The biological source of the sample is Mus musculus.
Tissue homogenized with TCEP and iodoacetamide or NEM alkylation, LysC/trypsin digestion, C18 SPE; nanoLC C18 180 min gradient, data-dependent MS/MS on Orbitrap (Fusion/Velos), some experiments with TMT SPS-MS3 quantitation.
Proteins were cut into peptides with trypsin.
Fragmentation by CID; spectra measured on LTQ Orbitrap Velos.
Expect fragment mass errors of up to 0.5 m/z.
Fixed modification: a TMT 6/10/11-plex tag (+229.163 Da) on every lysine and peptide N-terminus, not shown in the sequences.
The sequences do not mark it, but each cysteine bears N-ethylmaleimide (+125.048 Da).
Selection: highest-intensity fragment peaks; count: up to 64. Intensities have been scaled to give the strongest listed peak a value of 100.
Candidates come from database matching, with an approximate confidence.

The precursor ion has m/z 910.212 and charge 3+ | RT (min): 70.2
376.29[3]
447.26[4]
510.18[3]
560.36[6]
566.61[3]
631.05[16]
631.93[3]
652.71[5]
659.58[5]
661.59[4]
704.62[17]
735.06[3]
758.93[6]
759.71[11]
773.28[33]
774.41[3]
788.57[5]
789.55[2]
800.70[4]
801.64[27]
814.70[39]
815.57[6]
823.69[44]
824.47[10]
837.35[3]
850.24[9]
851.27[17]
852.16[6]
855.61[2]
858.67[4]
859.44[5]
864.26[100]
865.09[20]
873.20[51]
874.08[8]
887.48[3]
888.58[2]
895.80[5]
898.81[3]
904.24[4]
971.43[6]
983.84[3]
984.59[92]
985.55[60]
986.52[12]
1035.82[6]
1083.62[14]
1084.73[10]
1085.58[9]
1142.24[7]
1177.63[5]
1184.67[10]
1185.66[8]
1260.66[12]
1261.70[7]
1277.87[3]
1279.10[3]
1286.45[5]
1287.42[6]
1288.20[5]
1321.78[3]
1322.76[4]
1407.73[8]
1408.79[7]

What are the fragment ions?
y1: 376.29
y2: 447.26
y3: 560.36
y5: 788.57
y6: 887.48
y7: 984.59
y8: 1083.62
y9: 1184.67
y10: 1321.78
y10(2+): 661.59
y11(2+): 735.06
b7: 1260.66
b7(2+): 631.05
b8: 1407.73
b8(2+): 704.62
b9(2+): 773.28
b10(2+): 823.69
b11(2+): 873.20
y5 M+1: 789.55
y7 M+1: 985.55
y8 M+1: 1084.73
y9 M+1: 1185.66
b7 M+1: 1261.70
b8 M+1: 1408.79

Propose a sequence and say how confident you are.
1) KTMQALEFHTVPVEVLAK	firm

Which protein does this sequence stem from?
Galectin-3-binding protein (Lgals3bp, Q07797), residues 376 to 393.

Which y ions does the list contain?
y1, y2, y3, y5, y6, y7, y8, y9, y10 and y11.